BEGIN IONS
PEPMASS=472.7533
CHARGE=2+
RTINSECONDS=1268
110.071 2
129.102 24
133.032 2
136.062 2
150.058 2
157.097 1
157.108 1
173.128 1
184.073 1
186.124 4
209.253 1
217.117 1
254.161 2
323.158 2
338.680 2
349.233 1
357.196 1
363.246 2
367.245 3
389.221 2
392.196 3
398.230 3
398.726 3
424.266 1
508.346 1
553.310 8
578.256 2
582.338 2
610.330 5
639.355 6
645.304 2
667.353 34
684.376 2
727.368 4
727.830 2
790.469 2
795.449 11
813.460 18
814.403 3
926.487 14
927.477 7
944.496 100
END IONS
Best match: RPLGEGGKM, probability 0.99
Monoisotopic mass: 943.4909 Da | Precursor mass error: +1.2 ppm | Matched intensity: 64% | Backbone bonds with an ion: 7 of 8 | From protein: Conserved oligomeric Golgi complex subunit 5 (COG5, Q9UP83) | Location: 712-720 | Stretches of unproven order: R1-P2
Fragment assignments: 944.496 prec, 667.353 b7, 795.449 b8, 553.310 b5, 639.355 a7, 610.330 b6, 392.196 y4, 367.245 b3, 398.230 b8²⁺, 150.058 y1, 254.161 b2, 389.221 b8-H2O²⁺, 582.338 a6, 578.256 y6, 424.266 b4, 349.233 b3-H2O

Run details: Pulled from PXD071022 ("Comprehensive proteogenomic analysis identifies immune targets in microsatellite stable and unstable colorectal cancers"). The sample derives from Homo sapiens. Take into account that no protease digestion was applied to these peptides. Spectra from Orbitrap Ascend.